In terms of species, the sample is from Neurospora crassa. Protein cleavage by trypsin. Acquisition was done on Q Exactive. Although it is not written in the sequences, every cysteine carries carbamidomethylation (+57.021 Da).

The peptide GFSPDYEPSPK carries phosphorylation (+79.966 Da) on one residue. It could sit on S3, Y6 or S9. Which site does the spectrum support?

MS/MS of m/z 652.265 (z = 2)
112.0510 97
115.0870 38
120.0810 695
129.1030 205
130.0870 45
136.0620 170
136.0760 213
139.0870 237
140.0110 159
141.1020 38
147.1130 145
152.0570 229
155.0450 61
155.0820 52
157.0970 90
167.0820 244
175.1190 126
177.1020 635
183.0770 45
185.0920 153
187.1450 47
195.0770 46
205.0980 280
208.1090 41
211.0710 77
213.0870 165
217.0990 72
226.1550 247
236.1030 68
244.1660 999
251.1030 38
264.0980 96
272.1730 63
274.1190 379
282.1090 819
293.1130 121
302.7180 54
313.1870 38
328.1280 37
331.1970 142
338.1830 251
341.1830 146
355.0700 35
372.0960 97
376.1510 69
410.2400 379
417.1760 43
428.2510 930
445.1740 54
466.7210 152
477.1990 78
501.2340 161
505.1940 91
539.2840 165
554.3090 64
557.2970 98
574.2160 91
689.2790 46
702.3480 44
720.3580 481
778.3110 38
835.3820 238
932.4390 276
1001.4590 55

The ion evidence from y6 at 720.3580, y7 at 835.3820 and y8 at 932.4390 matches a modified S3 and not a modification on Y6. ion(s): y4 at 428.2510, y6 at 720.3580 and y8 at 932.4390 | fits: S3 | does not fit: S9. The modification is assigned to S3: GFS(ph)PDYEPSPK.

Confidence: near certain
Peak labels:
244.1660,y2
428.2510,y4
120.0810,imm F
177.1020,a2
720.3580,y6
274.1190,b3-H3PO4
410.2400,y4-H2O
205.0980,b2
932.4390,y8
226.1550,y2-H2O
167.0820,int(PS-H2O)
835.3820,y7
136.0760,imm Y
129.1030,y1-H2O
213.0870,int(PD)
539.2840,y5-H2O
501.2340,y9-H3PO4 2+
185.0920,int(PS)
466.7210,y8 2+
147.1130,y1
331.1970,y3
293.1130,int(YE)
557.2970,y5
372.0960,b3
505.1940,int(PDYE)
157.0970,int(PS-CO)
477.1990,int(YEPS)
376.1510,int(PDY)
1001.4590,y9-H3PO4
689.2790,int(PDYEPS)
130.0870,y1-NH3
702.3480,y6-H2O
778.3110,b7-H3PO4
313.1870,y3-H2O